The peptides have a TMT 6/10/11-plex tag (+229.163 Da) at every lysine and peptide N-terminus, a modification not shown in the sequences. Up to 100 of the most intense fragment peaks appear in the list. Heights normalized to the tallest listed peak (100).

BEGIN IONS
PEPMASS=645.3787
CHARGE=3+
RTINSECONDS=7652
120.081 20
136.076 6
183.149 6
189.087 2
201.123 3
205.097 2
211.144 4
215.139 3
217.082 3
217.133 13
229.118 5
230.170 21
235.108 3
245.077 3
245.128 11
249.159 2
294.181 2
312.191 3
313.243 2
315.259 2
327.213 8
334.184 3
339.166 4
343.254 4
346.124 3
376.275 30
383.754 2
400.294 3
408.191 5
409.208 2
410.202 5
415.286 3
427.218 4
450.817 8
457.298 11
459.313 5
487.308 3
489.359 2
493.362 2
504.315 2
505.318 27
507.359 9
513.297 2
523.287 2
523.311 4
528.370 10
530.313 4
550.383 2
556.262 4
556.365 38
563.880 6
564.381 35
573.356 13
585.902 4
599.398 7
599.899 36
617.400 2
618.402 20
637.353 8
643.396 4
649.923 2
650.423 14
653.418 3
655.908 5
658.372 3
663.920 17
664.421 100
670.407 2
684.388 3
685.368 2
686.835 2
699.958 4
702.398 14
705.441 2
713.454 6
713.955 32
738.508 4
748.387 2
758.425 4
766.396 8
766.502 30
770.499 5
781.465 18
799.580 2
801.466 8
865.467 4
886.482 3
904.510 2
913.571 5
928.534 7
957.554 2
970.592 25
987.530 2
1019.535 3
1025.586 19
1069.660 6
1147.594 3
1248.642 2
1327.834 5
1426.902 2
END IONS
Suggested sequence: LNVPIFGVVENM(+15.99)K (near certain)
Modified residues: oxidation on M12
Precursor mass error: +1.6 ppm
Explained intensity: 33%
Bond coverage: 12 of 12
Protein: Iron-sulfur cluster transfer protein Nubpl (Nubpl, Q9V9M8)
Location: 198-210
Species: Drosophila melanogaster
Measured neutral mass: 1933.114 Da
Stretches of unproven order: none
Peak labels:
* 376.275 = y_1
* 523.311 = y_2
* 637.353 = y_3
* 766.396 = y_4
* 865.467 = y_5
* 343.254 = b_1
* 457.298 = b_2
* 556.365 = b_3
* 653.418 = b_4
* 766.502 = b_5
* 913.571 = b_6
* 970.592 = b_7
* 1069.660 = b_8
* 459.313 = y_2-CH4SO
* 573.356 = y_3-CH4SO
* 702.398 = y_4-CH4SO
* 748.387 = y_4-H2O
* 801.466 = y_5-CH4SO
* 957.554 = y_7-CH4SO
* 315.259 = a_1
* 528.370 = a_3
* 738.508 = a_5
* 120.081 = immonium F
* 230.170 = intact tag

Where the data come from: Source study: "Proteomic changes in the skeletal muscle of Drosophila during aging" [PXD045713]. The sample derives from Drosophila melanogaster. Recorded for this sample: run type: fraction series; strain: w1118; material: thorax (skeletal muscle), male; mixed conditions: age 1 week and 8 weeks; fraction: 15. Digestion enzyme: trypsin. For these measurements the instrument was Orbitrap Fusion and fragmentation was done by HCD.